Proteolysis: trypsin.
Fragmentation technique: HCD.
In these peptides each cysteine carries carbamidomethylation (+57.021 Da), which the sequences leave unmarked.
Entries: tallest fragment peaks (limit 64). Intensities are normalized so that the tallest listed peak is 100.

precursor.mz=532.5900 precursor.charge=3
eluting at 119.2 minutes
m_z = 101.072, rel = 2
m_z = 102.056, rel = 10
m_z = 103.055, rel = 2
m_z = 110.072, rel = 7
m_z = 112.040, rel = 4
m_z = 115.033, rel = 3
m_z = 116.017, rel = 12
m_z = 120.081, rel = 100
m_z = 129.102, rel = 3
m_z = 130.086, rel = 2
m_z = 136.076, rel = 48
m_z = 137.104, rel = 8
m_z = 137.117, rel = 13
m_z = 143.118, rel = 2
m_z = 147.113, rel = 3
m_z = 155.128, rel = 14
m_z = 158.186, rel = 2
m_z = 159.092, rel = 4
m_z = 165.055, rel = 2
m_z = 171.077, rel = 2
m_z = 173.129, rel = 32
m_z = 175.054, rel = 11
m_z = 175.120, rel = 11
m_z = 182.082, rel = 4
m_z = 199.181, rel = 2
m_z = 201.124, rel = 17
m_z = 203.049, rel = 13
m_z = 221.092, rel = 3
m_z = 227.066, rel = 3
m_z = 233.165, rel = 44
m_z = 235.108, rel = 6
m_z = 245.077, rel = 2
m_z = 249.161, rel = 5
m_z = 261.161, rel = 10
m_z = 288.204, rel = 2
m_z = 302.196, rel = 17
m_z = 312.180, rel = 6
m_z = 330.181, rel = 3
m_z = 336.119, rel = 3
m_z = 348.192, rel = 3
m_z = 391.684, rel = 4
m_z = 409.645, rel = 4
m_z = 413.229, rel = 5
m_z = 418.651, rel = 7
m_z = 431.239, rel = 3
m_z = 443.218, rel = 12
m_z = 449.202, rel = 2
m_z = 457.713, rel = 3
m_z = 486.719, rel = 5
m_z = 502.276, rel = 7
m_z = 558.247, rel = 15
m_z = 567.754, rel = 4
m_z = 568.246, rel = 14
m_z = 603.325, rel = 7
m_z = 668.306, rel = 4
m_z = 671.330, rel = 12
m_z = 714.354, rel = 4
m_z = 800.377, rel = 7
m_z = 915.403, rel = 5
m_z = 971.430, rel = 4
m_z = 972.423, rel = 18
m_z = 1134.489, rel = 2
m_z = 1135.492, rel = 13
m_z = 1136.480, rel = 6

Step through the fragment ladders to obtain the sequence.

In neutral form, the 3+ precursor at m/z 532.5900 has a mass of 1594.748 Da.

Series: y; read from: C-terminus; start: water plus a proton (19.018):
y1 175.120: +156.102 = R
y2 312.180: +137.060 = H
y3 443.218: +131.038 = M
y4 558.247: +115.029 = D
y5 671.330: +113.083 = L/I
y6 800.377: +129.047 = possibly E
y7 915.403: +115.026 = D
y8 972.423: +57.020 = G
y9 1135.492: +163.069 = Y
Last y ion to whole peptide (MH+): 460.26 = a stretch that the mass alone does not identify

Stepping through the b ions from the N-terminus, beginning from a proton (1.007):
b2 261.161: +260.154 = a gap (could be F + L/I, in either order)
b3 348.192: +87.031 = S

Joining the ladders at b 348.192 and y 1135.492: 113.08 = L/I

The steps fix [260.154 Da]SLYGD[129.047 Da]LDMHR, where a mass stands for residues that they leave open. Leu and Ile weigh the same, so both are written L.

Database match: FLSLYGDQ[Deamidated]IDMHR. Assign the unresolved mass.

260.154 Da is FL, whose residues add up to 260.152.
129.047 Da is Q[Deamidated], whose residues add up to 129.043.
Total: 1594.745 Da calculated, 1594.748 Da from the precursor.

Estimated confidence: 99%
Identified fragments: y1 at 175.12, y2 at 312.18, y3 at 443.22, y4 at 558.25, y5 at 671.33, y6 at 800.38, y7 at 915.40, y8 at 972.42, y8++ at 486.72, y9 at 1135.49, y9++ at 568.25, y11++ at 668.31, b2 at 261.16, b3 at 348.19, y6-H2O++ at 391.68, y7-H2O++ at 449.20, b3-H2O at 330.18, a2 at 233.17, int(LS-CO) at 173.13, int(LS) at 201.12, int(YG) at 221.09, int(DQ[Deamidated]) at 245.08, int(YGD) at 336.12, imm(H) at 110.07, imm(F) at 120.08, imm(Y) at 136.08